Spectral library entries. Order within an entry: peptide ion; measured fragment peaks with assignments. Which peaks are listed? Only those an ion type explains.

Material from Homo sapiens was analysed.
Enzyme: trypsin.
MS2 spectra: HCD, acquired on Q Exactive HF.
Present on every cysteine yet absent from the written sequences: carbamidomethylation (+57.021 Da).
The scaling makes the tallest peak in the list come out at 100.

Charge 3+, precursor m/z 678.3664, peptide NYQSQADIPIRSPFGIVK
(1113.676 25) "y10"
(878.492 35) "y16++"
(869.982 36) "y16-NH3++"
(869.494 15) "y16-H2O++"
(814.468 82) "y15++"
(770.941 26) "y14++"
(706.907 29) "y13++"
(671.398 20) "y12++"
(613.890 44) "y11++"
(557.348 13) "y10++"
(406.172 18) "b3"
(379.163 13) "internal-YQS"
(361.152 13) "internal-YQS-H2O"
(278.116 20) "b2"
(250.119 100) "a2"
(246.182 24) "y2"
(147.113 37) "y1"
ID confidence: confident

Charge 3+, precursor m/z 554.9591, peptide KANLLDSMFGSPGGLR
(873.447 39) "b8"
(855.439 9) "b8-H2O"
(790.425 47) "y8"
(772.409 9) "y8-H2O"
(742.413 28) "b7"
(724.397 13) "b7-H2O"
(655.377 14) "b6"
(643.352 94) "y7"
(625.339 11) "y7-H2O"
(586.331 19) "y6"
(540.344 9) "b5"
(499.299 77) "y5"
(482.271 6) "y5-NH3"
(427.269 7) "b4"
(402.245 20) "y4"
(371.708 5) "b7++"
(293.667 7) "y6++"
(292.128 7) "internal-FGS"
(250.153 37) "y5++"
(229.119 5) "internal-LD"
(205.098 6) "internal-FG"
(175.119 14) "y1"
(120.081 100) "F immonium"
ID confidence: confident

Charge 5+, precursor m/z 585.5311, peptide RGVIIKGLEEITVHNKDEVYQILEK
(858.447 21) "y14++"
(808.107 19) "b21+++"
(793.445 100) "y6"
(758.395 40) "y12++"
(711.067 56) "b19+++"
(678.380 61) "b18+++ 13C"
(678.045 39) "b18+++"
(646.386 17) "b12-H2O++"
(635.026 18) "b17+++"
(630.381 52) "y5"
(613.356 45) "y5-NH3"
(604.874 20) "b11++"
(582.324 31) "p-NH3^5 13C"
(582.124 20) "p-NH3^5"
(548.330 48) "b10++"
(539.368 92) "b5"
(511.373 37) "a5"
(502.323 74) "y4"
(483.806 17) "b9++"
(426.281 55) "b4"
(398.287 16) "a4"
(389.241 55) "y3"
(276.151 25) "y2"
(258.145 32) "y2-H2O"
ID confidence: confident

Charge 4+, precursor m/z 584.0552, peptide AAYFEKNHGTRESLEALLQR
(941.503 25) "y16++ 13C"
(940.995 19) "y16++"
(876.469 25) "y15++"
(867.417 26) "b15++"
(812.428 47) "y14++"
(755.401 60) "y13++"
(754.724 24) "y19+++"
(731.048 100) "y18+++"
(686.878 42) "y12++"
(676.694 80) "y17+++"
(627.667 25) "y16+++"
(600.382 27) "y5"
(416.261 54) "y3"
(303.177 23) "y2"
(175.119 30) "y1"
ID confidence: confident